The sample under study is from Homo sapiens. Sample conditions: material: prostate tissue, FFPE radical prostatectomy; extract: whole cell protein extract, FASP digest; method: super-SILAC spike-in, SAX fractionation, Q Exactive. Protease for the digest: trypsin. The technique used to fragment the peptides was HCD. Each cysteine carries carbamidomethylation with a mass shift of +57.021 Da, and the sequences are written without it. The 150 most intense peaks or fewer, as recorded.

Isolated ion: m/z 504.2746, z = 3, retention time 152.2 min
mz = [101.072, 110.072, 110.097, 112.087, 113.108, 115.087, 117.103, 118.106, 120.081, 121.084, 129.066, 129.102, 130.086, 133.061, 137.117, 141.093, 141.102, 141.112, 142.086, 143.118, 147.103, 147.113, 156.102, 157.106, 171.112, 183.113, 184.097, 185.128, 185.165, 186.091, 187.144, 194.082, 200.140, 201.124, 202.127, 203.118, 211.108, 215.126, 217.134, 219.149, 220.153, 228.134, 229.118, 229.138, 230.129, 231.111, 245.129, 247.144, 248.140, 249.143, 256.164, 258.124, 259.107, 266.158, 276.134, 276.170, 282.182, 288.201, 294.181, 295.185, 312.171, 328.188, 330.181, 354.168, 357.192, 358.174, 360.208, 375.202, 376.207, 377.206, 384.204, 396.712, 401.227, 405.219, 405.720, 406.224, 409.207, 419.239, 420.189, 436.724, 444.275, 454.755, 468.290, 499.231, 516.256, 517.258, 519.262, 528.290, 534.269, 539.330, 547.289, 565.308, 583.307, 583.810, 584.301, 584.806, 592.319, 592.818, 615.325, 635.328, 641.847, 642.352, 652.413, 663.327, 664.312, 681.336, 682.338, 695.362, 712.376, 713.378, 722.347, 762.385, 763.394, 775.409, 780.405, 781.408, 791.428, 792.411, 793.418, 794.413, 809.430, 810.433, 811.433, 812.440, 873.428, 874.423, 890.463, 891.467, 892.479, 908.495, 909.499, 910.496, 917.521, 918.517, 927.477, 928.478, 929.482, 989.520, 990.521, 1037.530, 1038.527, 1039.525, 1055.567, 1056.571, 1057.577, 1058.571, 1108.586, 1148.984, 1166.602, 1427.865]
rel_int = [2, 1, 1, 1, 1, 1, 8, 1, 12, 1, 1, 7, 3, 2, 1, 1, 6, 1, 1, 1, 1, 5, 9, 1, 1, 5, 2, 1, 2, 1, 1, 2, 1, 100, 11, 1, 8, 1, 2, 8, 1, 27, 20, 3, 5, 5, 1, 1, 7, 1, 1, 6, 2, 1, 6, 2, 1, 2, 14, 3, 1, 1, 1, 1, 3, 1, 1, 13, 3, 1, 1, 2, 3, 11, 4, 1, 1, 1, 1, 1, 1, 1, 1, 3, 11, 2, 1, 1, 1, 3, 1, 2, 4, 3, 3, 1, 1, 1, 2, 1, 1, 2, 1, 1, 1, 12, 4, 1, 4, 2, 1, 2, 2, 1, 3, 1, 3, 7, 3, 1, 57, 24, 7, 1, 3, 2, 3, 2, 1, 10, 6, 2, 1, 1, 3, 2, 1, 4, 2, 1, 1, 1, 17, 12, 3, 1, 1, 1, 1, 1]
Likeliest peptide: DIVQFVPFRN(+0.98)FK, probability 0.60; alternatively DIVQFVPFRDFK, probability 0.40
Different peptides fit this precursor.
Measured neutral mass: 1509.802 Da
Assignments (first sequence): 147.113 is y1, 294.181 is y2, 409.207 is y3, 565.308 is y4, 712.376 is y5, 809.430 is y6, 405.219 is y6(2+), 908.495 is y7, 454.755 is y7(2+), 1055.567 is y8, 528.290 is y8(2+), 592.319 is y9(2+), 641.847 is y10(2+), 229.118 is b2, 328.188 is b3, 129.102 is y1-18, 130.086 is y1-17, 276.170 is y2-18, 1166.602 is y9-17, 211.108 is b2-18, 201.124 is a2, 200.140 is internal VQ-28, 217.134 is internal PF-28, 219.149 is internal FV-28, 228.134 is internal VQ, 245.129 is internal PF, 247.144 is internal FV, 248.140 is internal QF-28, 276.134 is internal QF, 375.202 is internal VQF, 401.227 is internal PFR, 516.256 is internal PFRN(+0.98), 663.327 is internal PFRN(+0.98)F, 101.072 is imm. Q, 112.087 is imm. R-17, 120.081 is imm. F, 121.084 is imm. F iso1, 202.127 is a2 iso1, 220.153 is internal FV-28 iso1, 229.138 is internal VQ iso1, 249.143 is internal QF-28 iso1, 295.185 is y2 iso1, 376.207 is internal VQF iso1, 405.720 is y6(2+) iso1, 406.224 is y6(2+) iso2, 517.258 is internal PFRN(+0.98) iso1, 713.378 is y5 iso1, 810.433 is y6 iso1, 811.433 is y6 iso2, 812.440 is y6 iso3, 909.499 is y7 iso1, 910.496 is y7 iso2, 1056.571 is y8 iso1, 1057.577 is y8 iso2